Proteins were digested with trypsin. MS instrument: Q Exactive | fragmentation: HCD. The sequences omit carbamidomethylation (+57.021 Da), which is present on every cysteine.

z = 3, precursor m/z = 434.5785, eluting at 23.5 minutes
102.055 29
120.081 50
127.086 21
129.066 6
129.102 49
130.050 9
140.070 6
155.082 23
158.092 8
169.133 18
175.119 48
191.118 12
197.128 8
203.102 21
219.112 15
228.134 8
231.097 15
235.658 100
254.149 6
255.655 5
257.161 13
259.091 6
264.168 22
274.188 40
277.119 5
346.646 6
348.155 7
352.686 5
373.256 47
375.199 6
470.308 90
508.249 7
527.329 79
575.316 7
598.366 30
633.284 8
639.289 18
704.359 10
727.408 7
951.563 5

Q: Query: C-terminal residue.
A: Arginine, R.

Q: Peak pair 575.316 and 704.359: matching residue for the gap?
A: The gap is 129.043, which matches glutamate (E), residue mass 129.043.

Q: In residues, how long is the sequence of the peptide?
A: The peptide has 12 residues.

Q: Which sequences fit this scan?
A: VKAFEEAGPVVR (almost certain)

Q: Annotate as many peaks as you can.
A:
m/z 175.119: y1
m/z 274.188: y2
m/z 373.256: y3
m/z 470.308: y4
m/z 235.658: y4²⁺
m/z 527.329: y5
m/z 264.168: y5²⁺
m/z 598.366: y6
m/z 727.408: y7
m/z 575.316: b5
m/z 704.359: b6
m/z 352.686: b6²⁺
m/z 158.092: y1-NH3
m/z 257.161: y2-NH3
m/z 255.655: y5-NH3²⁺
m/z 127.086: internal-GP-CO
m/z 129.066: internal-AG
m/z 155.082: internal-GP
m/z 169.133: internal-PV-CO
m/z 191.118: internal-AF-CO
m/z 197.128: internal-PV
m/z 219.112: internal-AF
m/z 231.097: internal-EE-CO
m/z 254.149: internal-GPV
m/z 259.091: internal-EE
m/z 277.119: internal-FE
m/z 348.155: internal-AFE
m/z 102.055: Imm-E
m/z 120.081: Imm-F